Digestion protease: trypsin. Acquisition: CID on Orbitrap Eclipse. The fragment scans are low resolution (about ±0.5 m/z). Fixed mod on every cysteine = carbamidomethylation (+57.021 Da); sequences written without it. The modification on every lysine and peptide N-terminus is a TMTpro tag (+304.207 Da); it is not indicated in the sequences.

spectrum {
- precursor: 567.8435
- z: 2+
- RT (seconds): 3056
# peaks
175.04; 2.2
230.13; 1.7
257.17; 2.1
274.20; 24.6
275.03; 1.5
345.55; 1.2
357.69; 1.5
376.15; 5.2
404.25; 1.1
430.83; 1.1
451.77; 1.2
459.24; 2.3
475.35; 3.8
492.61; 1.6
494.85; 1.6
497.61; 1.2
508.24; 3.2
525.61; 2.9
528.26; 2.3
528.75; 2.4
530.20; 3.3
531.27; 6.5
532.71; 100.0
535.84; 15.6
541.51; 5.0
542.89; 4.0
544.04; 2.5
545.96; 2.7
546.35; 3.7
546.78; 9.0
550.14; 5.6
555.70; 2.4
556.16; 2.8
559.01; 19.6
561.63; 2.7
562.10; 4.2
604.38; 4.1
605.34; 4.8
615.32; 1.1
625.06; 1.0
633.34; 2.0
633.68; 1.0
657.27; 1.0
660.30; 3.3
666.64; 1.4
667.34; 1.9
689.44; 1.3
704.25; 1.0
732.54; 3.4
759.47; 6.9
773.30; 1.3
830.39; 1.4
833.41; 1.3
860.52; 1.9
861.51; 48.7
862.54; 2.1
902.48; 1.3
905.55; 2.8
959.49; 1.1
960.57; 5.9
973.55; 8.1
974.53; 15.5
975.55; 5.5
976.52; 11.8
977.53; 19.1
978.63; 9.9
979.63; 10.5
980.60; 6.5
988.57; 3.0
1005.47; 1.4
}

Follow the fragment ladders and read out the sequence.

Precursor: m/z 567.8435; charge: 2+; neutral mass: 1133.672 Da.

Beginning at water plus a proton (19.018), read the y ions from the C-terminus:
y1 175.04: +156.02 = R
y2 274.20: +99.16 = V
y? 660.30: +386.10 = a gap (residues unknown)
y? 759.47: +99.17 = V
Last y ion to whole peptide (MH+): 375.21 = A with the terminal +304.21

b series from the N-terminal end, starting value H+ (1.007):
b1 376.15: +375.14 = A with the terminal +304.21
b2 475.35: +99.20 = V
b3 546.35: +71.00 = A
b4 633.34: +86.99 = S
b5 732.54: +99.20 = V
b6 861.51: +128.97 = E
b7 960.57: +99.06 = V
(MH+ - H2O) less the final b ion: 156.10 = R

The match is AVASVEVR (calculated mass 1133.673 Da).

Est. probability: 99%
Fragment annotation:
175.04 y_1
274.20 y_2
660.30 y_6
759.47 y_7
376.15 b_1
475.35 b_2
546.35 b_3
633.34 b_4
732.54 b_5
861.51 b_6
960.57 b_7
257.17 y_2-NH3
528.26 b_3-H2O
559.01 parent-H2O++
862.54 b_6 iso1